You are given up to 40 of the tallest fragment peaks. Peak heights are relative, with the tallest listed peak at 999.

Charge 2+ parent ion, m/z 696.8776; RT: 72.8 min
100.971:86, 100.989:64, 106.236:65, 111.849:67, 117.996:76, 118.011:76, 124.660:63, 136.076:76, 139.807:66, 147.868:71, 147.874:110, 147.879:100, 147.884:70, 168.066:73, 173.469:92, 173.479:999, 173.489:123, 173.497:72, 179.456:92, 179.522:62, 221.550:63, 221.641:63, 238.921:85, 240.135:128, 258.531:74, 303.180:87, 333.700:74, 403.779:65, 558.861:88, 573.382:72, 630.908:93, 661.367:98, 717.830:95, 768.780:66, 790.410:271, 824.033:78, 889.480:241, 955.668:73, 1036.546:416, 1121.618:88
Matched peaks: 661.37 is y6+; 790.41 is y7+; 889.48 is y8+; 1036.55 is y9+; 240.14 is b3-H2O+
Peptide call: GSLVFVEGSLQTR [fairly high]
Modified residues: none
Elemental formula: C61H101N17O20
Calculated monoisotopic mass: 1391.7409 Da
Share of listed intensity explained: 24%
Cleavages seen: 4 of 12
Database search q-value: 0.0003
Source protein: Single-stranded DNA-binding protein (ssb, Q729X5)
Precursor neutral mass: 1391.741 Da
Order not shown by the fragments: G1-V4, G8-R13

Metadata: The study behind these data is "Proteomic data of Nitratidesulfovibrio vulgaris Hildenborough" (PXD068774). Organism(s): Nitratidesulfovibrio vulgaris str. Hildenborough. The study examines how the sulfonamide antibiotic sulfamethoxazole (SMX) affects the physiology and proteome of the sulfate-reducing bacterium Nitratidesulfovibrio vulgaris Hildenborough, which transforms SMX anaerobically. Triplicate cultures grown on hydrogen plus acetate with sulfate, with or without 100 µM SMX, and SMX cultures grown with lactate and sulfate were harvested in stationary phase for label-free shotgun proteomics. Digestion was done with trypsin. Acquisition: HCD on Orbitrap Fusion.